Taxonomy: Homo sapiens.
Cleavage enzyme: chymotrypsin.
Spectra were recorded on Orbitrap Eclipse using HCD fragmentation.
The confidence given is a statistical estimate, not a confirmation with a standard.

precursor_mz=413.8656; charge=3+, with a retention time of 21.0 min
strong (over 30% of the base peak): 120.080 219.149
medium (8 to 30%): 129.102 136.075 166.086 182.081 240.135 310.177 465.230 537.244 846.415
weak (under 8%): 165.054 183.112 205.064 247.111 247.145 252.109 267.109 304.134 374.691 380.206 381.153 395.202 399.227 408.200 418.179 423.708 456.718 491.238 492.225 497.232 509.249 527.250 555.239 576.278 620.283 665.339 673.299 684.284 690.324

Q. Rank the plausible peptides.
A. FVM[+15.9949]GVNHEKY [firm]

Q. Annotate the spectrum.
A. immonium F at 120.080, immonium Y at 136.075, y1 at 182.081, M[+15.9949]G internal at 205.064, a2 at 219.149, VM[+15.9949] internal at 247.111, b2 at 247.145, NH internal at 252.109, HE internal at 267.109, VM[+15.9949]G internal at 304.134, y2 at 310.177, NHE internal at 381.153, y6^2 at 395.202, GVNH internal at 408.200, M[+15.9949]GVN internal at 418.179, y7^2 at 423.708, y8-CH4SO^2 at 465.230, y8^2 at 497.232, NHEK internal at 509.249, y4 at 576.278, y5-NH3 at 673.299, y5 at 690.324, y7 at 846.415

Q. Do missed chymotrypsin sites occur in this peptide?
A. Uncut after F1; total 1.